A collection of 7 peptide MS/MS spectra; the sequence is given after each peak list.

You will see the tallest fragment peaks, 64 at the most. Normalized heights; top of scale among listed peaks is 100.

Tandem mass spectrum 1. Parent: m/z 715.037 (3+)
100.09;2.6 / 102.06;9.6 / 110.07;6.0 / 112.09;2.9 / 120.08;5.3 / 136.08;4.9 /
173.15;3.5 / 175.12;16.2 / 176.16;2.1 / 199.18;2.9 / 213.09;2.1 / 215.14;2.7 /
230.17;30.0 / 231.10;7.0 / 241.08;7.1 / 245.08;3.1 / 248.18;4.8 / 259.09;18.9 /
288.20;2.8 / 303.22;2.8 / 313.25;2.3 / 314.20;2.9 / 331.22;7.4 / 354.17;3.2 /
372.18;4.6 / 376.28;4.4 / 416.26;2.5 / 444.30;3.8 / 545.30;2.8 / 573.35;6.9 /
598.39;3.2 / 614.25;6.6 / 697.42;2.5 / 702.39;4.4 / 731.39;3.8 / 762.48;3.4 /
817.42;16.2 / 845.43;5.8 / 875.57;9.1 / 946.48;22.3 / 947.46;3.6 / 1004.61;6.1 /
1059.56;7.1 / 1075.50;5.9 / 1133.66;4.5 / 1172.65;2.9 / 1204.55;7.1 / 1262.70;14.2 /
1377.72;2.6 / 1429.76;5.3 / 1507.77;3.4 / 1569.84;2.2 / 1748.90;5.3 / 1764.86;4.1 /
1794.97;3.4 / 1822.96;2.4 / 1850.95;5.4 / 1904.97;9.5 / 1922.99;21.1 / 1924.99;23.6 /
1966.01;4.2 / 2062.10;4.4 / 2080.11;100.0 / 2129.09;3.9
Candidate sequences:
1. (tmt)-TLEEDEEELFK(tmt)M(ox)R, probability 90%
Intensity explained: 32% | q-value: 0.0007 | Order not shown by the fragments: L9-M12
Fragment assignments:
100.09;2.6 ? / 102.06;9.6 immonium E / 110.07;6.0 ? / 112.09;2.9 immonium R-NH3 / 120.08;5.3 immonium F / 136.08;4.9 ? /
173.15;3.5 ? / 175.12;16.2 y1 / 176.16;2.1 ? / 199.18;2.9 ? / 213.09;2.1 ? / 215.14;2.7 ? /
230.17;30.0 cleaved tag / 231.10;7.0 ? / 241.08;7.1 ? / 245.08;3.1 ? / 248.18;4.8 ? / 259.09;18.9 ? /
288.20;2.8 ? / 303.22;2.8 a1 / 313.25;2.3 ? / 314.20;2.9 ? / 331.22;7.4 b1 / 354.17;3.2 ? /
372.18;4.6 ? / 376.28;4.4 ? / 416.26;2.5 ? / 444.30;3.8 b2 / 545.30;2.8 ? / 573.35;6.9 b3 /
598.39;3.2 ? / 614.25;6.6 ? / 697.42;2.5 ? / 702.39;4.4 b4 / 731.39;3.8 ? / 762.48;3.4 y4-CH4SO /
817.42;16.2 b5 / 845.43;5.8 ? / 875.57;9.1 y5-CH4SO / 946.48;22.3 ? / 947.46;3.6 ? / 1004.61;6.1 y6-CH4SO /
1059.56;7.1 ? / 1075.50;5.9 b7 / 1133.66;4.5 y7-CH4SO / 1172.65;2.9 ? / 1204.55;7.1 b8 / 1262.70;14.2 y8-CH4SO /
1377.72;2.6 y9-CH4SO / 1429.76;5.3 ? / 1507.77;3.4 ? / 1569.84;2.2 ? / 1748.90;5.3 y12-CH4SO / 1764.86;4.1 ? /
1794.97;3.4 ? / 1822.96;2.4 ? / 1850.95;5.4 ? / 1904.97;9.5 ? / 1922.99;21.1 ? / 1924.99;23.6 ? /
1966.01;4.2 ? / 2062.10;4.4 ? / 2080.11;100.0 ? / 2129.09;3.9 ?

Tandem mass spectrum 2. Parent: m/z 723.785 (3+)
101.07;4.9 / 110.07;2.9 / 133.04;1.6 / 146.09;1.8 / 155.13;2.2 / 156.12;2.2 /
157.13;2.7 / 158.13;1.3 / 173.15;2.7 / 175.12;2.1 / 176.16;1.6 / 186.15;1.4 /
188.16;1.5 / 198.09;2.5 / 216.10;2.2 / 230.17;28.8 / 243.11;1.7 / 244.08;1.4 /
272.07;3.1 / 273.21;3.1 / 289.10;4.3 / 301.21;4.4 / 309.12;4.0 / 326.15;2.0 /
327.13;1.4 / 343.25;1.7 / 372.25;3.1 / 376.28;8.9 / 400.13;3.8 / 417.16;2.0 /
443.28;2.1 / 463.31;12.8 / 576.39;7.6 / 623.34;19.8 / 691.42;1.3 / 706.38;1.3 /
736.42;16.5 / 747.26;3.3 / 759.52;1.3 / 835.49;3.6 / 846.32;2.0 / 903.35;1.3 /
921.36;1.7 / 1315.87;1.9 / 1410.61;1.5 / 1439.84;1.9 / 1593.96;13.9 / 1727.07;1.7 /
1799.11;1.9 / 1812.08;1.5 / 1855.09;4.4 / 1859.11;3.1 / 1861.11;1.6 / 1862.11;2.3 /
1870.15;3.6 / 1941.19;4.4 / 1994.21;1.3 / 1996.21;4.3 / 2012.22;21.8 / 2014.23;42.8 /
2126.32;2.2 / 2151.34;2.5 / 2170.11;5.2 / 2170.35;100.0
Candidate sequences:
1. (tmt)-AAAGTK(tmt)K(tmt)YDLSK(tmt), probability 90%
Intensity explained: 22% | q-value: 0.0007 | Order not shown by the fragments: G4-K7
Fragment assignments:
101.07;4.9 ? / 110.07;2.9 ? / 133.04;1.6 ? / 146.09;1.8 ? / 155.13;2.2 ? / 156.12;2.2 ? /
157.13;2.7 ? / 158.13;1.3 ? / 173.15;2.7 ? / 175.12;2.1 ? / 176.16;1.6 ? / 186.15;1.4 ? /
188.16;1.5 ? / 198.09;2.5 ? / 216.10;2.2 ? / 230.17;28.8 cleaved tag / 243.11;1.7 ? / 244.08;1.4 ? /
272.07;3.1 ? / 273.21;3.1 a1 / 289.10;4.3 ? / 301.21;4.4 b1 / 309.12;4.0 ? / 326.15;2.0 ? /
327.13;1.4 ? / 343.25;1.7 ? / 372.25;3.1 b2 / 376.28;8.9 y1 / 400.13;3.8 ? / 417.16;2.0 ? /
443.28;2.1 b3 / 463.31;12.8 y2 / 576.39;7.6 y3 / 623.34;19.8 ? / 691.42;1.3 y4 / 706.38;1.3 ? /
736.42;16.5 ? / 747.26;3.3 ? / 759.52;1.3 ? / 835.49;3.6 ? / 846.32;2.0 ? / 903.35;1.3 ? /
921.36;1.7 ? / 1315.87;1.9 b7 / 1410.61;1.5 ? / 1439.84;1.9 ? / 1593.96;13.9 b9 / 1727.07;1.7 y9 /
1799.11;1.9 ? / 1812.08;1.5 ? / 1855.09;4.4 ? / 1859.11;3.1 ? / 1861.11;1.6 ? / 1862.11;2.3 ? /
1870.15;3.6 ? / 1941.19;4.4 ? / 1994.21;1.3 ? / 1996.21;4.3 ? / 2012.22;21.8 ? / 2014.23;42.8 ? /
2126.32;2.2 ? / 2151.34;2.5 ? / 2170.11;5.2 ? / 2170.35;100.0 ?

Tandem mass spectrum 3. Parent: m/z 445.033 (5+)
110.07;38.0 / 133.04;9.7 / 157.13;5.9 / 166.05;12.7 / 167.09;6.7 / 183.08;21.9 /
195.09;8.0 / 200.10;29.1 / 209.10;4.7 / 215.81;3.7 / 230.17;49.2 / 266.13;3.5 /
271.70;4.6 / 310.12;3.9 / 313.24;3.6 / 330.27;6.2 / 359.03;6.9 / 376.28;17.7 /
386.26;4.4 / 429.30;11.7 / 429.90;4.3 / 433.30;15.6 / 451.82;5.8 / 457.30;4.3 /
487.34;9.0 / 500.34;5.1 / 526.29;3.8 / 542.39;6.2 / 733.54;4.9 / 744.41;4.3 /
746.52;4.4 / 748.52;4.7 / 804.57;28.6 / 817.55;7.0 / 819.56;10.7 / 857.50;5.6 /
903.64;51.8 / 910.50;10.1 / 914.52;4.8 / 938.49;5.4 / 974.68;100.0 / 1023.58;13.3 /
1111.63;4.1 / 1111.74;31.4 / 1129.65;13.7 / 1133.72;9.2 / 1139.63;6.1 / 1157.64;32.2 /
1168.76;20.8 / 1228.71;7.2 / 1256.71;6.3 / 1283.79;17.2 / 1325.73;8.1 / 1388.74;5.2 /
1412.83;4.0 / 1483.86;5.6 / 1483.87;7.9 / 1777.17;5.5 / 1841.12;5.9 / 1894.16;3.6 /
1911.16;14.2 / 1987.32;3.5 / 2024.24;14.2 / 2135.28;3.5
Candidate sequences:
1. (tmt)-IHTGERPHVC(cam)PDC(cam)GK(tmt), probability 90%
Intensity explained: 25% | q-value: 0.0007 | Order not shown by the fragments: I1-H8, C10-C13
Fragment assignments:
110.07;38.0 immonium H / 133.04;9.7 immonium C(cam) / 157.13;5.9 ? / 166.05;12.7 ? / 167.09;6.7 ? / 183.08;21.9 ? /
195.09;8.0 ? / 200.10;29.1 ? / 209.10;4.7 ? / 215.81;3.7 ? / 230.17;49.2 cleaved tag / 266.13;3.5 ? /
271.70;4.6 ? / 310.12;3.9 ? / 313.24;3.6 ? / 330.27;6.2 ? / 359.03;6.9 ? / 376.28;17.7 y1 /
386.26;4.4 ? / 429.30;11.7 ? / 429.90;4.3 ? / 433.30;15.6 y2 / 451.82;5.8 ? / 457.30;4.3 ? /
487.34;9.0 ? / 500.34;5.1 ? / 526.29;3.8 ? / 542.39;6.2 ? / 733.54;4.9 ? / 744.41;4.3 ? /
746.52;4.4 ? / 748.52;4.7 ? / 804.57;28.6 ? / 817.55;7.0 ? / 819.56;10.7 ? / 857.50;5.6 ? /
903.64;51.8 ? / 910.50;10.1 ? / 914.52;4.8 ? / 938.49;5.4 ? / 974.68;100.0 ? / 1023.58;13.3 ? /
1111.63;4.1 ? / 1111.74;31.4 ? / 1129.65;13.7 a8 / 1133.72;9.2 ? / 1139.63;6.1 b8-H2O / 1157.64;32.2 b8 /
1168.76;20.8 ? / 1228.71;7.2 a9 / 1256.71;6.3 b9 / 1283.79;17.2 ? / 1325.73;8.1 ? / 1388.74;5.2 ? /
1412.83;4.0 ? / 1483.86;5.6 ? / 1483.87;7.9 ? / 1777.17;5.5 ? / 1841.12;5.9 ? / 1894.16;3.6 ? /
1911.16;14.2 ? / 1987.32;3.5 ? / 2024.24;14.2 ? / 2135.28;3.5 ?

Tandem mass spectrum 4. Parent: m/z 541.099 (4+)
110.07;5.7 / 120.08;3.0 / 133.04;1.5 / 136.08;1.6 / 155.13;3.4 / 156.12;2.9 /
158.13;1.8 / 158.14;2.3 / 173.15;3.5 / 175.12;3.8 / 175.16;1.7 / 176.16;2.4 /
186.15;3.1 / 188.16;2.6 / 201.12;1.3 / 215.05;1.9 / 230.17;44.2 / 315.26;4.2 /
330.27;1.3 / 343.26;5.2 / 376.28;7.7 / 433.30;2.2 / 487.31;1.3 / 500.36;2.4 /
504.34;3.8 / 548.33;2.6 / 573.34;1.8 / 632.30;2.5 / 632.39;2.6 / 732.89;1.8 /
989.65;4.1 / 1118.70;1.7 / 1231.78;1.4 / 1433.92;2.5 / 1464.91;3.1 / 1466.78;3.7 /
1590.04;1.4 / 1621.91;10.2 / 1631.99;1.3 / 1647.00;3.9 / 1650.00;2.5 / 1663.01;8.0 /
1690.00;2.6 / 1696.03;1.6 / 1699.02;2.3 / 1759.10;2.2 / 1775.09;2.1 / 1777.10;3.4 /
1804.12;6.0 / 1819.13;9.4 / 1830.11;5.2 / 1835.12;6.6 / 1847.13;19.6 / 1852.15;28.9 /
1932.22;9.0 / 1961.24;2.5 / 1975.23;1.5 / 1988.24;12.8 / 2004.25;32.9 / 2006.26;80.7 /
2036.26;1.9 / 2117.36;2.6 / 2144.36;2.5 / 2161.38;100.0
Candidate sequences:
1. (tmt)-ITEK(tmt)LEK(tmt)QQK(tmt), probability 90%
Intensity explained: 37% | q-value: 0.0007 | Order not shown by the fragments: T2-E3
Fragment assignments:
110.07;5.7 ? / 120.08;3.0 ? / 133.04;1.5 ? / 136.08;1.6 ? / 155.13;3.4 ? / 156.12;2.9 ? /
158.13;1.8 ? / 158.14;2.3 ? / 173.15;3.5 ? / 175.12;3.8 ? / 175.16;1.7 ? / 176.16;2.4 ? /
186.15;3.1 ? / 188.16;2.6 ? / 201.12;1.3 ? / 215.05;1.9 ? / 230.17;44.2 cleaved tag / 315.26;4.2 a1 /
330.27;1.3 ? / 343.26;5.2 b1 / 376.28;7.7 y1 / 433.30;2.2 ? / 487.31;1.3 y2-NH3 / 500.36;2.4 ? /
504.34;3.8 y2 / 548.33;2.6 ? / 573.34;1.8 b3 / 632.30;2.5 ? / 632.39;2.6 y3 / 732.89;1.8 ? /
989.65;4.1 y4 / 1118.70;1.7 y5 / 1231.78;1.4 y6 / 1433.92;2.5 ? / 1464.91;3.1 ? / 1466.78;3.7 ? /
1590.04;1.4 ? / 1621.91;10.2 ? / 1631.99;1.3 ? / 1647.00;3.9 ? / 1650.00;2.5 ? / 1663.01;8.0 ? /
1690.00;2.6 ? / 1696.03;1.6 ? / 1699.02;2.3 ? / 1759.10;2.2 ? / 1775.09;2.1 ? / 1777.10;3.4 ? /
1804.12;6.0 ? / 1819.13;9.4 y9 / 1830.11;5.2 ? / 1835.12;6.6 ? / 1847.13;19.6 ? / 1852.15;28.9 ? /
1932.22;9.0 ? / 1961.24;2.5 ? / 1975.23;1.5 ? / 1988.24;12.8 ? / 2004.25;32.9 ? / 2006.26;80.7 ? /
2036.26;1.9 ? / 2117.36;2.6 ? / 2144.36;2.5 ? / 2161.38;100.0 prec

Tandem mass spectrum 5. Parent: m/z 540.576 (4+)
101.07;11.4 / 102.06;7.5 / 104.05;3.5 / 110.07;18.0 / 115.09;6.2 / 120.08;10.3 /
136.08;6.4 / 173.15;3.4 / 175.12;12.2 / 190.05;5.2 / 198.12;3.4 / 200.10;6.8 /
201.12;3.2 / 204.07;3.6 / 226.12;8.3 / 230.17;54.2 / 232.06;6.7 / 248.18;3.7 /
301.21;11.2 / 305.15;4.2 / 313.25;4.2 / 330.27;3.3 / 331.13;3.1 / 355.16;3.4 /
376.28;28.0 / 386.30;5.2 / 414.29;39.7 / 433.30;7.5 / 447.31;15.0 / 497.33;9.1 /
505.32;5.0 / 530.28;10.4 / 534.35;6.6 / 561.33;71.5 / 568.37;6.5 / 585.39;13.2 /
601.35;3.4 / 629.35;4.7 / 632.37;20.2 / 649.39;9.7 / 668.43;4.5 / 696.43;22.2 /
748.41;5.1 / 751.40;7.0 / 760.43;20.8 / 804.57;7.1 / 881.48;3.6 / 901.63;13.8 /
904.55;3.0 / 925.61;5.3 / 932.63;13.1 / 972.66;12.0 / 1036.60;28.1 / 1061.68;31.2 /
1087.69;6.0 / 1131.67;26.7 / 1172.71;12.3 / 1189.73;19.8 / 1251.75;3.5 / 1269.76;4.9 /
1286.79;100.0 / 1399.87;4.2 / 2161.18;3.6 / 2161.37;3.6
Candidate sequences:
1. (tmt)-AIM(ox)AQLPQEQK(tmt)AK(tmt), probability 99%
Intensity explained: 66% | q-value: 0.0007 | Order not shown by the fragments: none
Fragment assignments:
101.07;11.4 immonium Q / 102.06;7.5 immonium E / 104.05;3.5 immonium M / 110.07;18.0 ? / 115.09;6.2 ? / 120.08;10.3 ? /
136.08;6.4 ? / 173.15;3.4 ? / 175.12;12.2 ? / 190.05;5.2 ? / 198.12;3.4 internal PQ-CO / 200.10;6.8 internal AQ /
201.12;3.2 ? / 204.07;3.6 ? / 226.12;8.3 internal PQ / 230.17;54.2 cleaved tag / 232.06;6.7 ? / 248.18;3.7 ? /
301.21;11.2 b1 / 305.15;4.2 ? / 313.25;4.2 ? / 330.27;3.3 ? / 331.13;3.1 ? / 355.16;3.4 internal PQE /
376.28;28.0 y1 / 386.30;5.2 a2 / 414.29;39.7 b2 / 433.30;7.5 ? / 447.31;15.0 y2 / 497.33;9.1 b3-CH4SO /
505.32;5.0 ? / 530.28;10.4 ? / 534.35;6.6 ? / 561.33;71.5 b3 / 568.37;6.5 b4-CH4SO / 585.39;13.2 ? /
601.35;3.4 ? / 629.35;4.7 ? / 632.37;20.2 b4 / 649.39;9.7 ? / 668.43;4.5 ? / 696.43;22.2 b5-CH4SO /
748.41;5.1 ? / 751.40;7.0 ? / 760.43;20.8 b5 / 804.57;7.1 y3 / 881.48;3.6 ? / 901.63;13.8 ? /
904.55;3.0 ? / 925.61;5.3 ? / 932.63;13.1 y4 / 972.66;12.0 ? / 1036.60;28.1 ? / 1061.68;31.2 y5 /
1087.69;6.0 ? / 1131.67;26.7 ? / 1172.71;12.3 y6-NH3 / 1189.73;19.8 y6 / 1251.75;3.5 ? / 1269.76;4.9 y7-NH3 /
1286.79;100.0 y7 / 1399.87;4.2 y8 / 2161.18;3.6 ? / 2161.37;3.6 ?

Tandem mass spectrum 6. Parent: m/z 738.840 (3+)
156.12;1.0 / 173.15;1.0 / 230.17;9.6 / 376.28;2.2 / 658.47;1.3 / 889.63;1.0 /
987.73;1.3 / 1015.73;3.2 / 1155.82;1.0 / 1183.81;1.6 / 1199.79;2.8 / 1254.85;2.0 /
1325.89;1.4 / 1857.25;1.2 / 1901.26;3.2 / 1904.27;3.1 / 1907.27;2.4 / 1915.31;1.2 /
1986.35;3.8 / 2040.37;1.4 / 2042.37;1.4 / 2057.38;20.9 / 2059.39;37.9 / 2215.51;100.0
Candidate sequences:
1. (tmt)-AK(tmt)K(tmt)PAAAGVK(tmt)K(tmt), probability 90%
Intensity explained: 13% | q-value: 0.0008 | Order not shown by the fragments: A1-K2, P4-A5, G8-K10
Fragment assignments:
156.12;1.0 ? / 173.15;1.0 ? / 230.17;9.6 cleaved tag / 376.28;2.2 y1 / 658.47;1.3 b2 / 889.63;1.0 y4 /
987.73;1.3 a3 / 1015.73;3.2 b3 / 1155.82;1.0 a5 / 1183.81;1.6 b5 / 1199.79;2.8 y8 / 1254.85;2.0 b6 /
1325.89;1.4 b7 / 1857.25;1.2 ? / 1901.26;3.2 ? / 1904.27;3.1 ? / 1907.27;2.4 ? / 1915.31;1.2 ? /
1986.35;3.8 ? / 2040.37;1.4 ? / 2042.37;1.4 ? / 2057.38;20.9 ? / 2059.39;37.9 ? / 2215.51;100.0 ?

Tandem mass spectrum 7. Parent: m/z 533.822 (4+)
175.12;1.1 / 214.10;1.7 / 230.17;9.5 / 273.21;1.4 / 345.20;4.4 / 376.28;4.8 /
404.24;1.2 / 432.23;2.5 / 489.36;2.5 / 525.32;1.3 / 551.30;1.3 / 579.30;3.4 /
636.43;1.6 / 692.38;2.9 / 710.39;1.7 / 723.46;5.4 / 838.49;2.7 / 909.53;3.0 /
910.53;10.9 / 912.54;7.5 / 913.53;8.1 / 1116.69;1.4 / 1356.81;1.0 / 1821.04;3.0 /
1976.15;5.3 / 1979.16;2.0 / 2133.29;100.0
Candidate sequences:
1. (tmt)-DVFTK(tmt)GYGFGLIK(tmt), probability 85%
Intensity explained: 13% | Order not shown by the fragments: V2-T4, G6-L11
Fragment assignments:
175.12;1.1 ? / 214.10;1.7 ? / 230.17;9.5 cleaved tag / 273.21;1.4 ? / 345.20;4.4 b1 / 376.28;4.8 y1 /
404.24;1.2 ? / 432.23;2.5 ? / 489.36;2.5 y2 / 525.32;1.3 b5^2+ / 551.30;1.3 ? / 579.30;3.4 ? /
636.43;1.6 ? / 692.38;2.9 b4 / 710.39;1.7 ? / 723.46;5.4 ? / 838.49;2.7 ? / 909.53;3.0 ? /
910.53;10.9 ? / 912.54;7.5 ? / 913.53;8.1 ? / 1116.69;1.4 ? / 1356.81;1.0 ? / 1821.04;3.0 ? /
1976.15;5.3 ? / 1979.16;2.0 ? / 2133.29;100.0 ?

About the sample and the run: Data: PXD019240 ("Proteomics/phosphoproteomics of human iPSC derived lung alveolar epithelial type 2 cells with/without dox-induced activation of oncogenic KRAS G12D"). Organism(s): Homo sapiens. The protease used was trypsin. Run on Q Exactive HF-X. Peaks come from MaxQuant's processed lists, in which most multiply charged fragments are given as 1+.